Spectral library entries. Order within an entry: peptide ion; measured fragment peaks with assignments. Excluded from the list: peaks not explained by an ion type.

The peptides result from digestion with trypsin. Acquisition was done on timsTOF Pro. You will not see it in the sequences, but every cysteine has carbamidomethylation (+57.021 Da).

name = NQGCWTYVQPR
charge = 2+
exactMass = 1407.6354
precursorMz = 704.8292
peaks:
243.113 | 159 "b2" / 272.176 | 171 "y2" / 400.232 | 392 "y3" / 460.163 | 211 "b4" / 499.299 | 378 "y4"
662.365 | 733 "y5" / 763.414 | 999 "y6" / 949.496 | 889 "y7" / 1109.526 | 151 "y8" / 1166.544 | 929 "y9"
1294.608 | 161 "y10"
Certainty: 99%

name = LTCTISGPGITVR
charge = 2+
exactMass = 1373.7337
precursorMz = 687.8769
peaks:
357.157 | 100 "b3-H2O" / 375.170 | 71 "b3" / 458.208 | 71 "b4-H2O" / 476.217 | 73 "b4" / 571.296 | 63 "b5-H2O"
642.394 | 262 "y6" / 699.415 | 362 "y7" / 786.448 | 999 "y8" / 887.438 | 26 "b9" / 899.532 | 294 "y9"
1000.581 | 220 "y10" / 1160.620 | 221 "y11" / 1374.743 | 49 "parent"
Certainty: 99%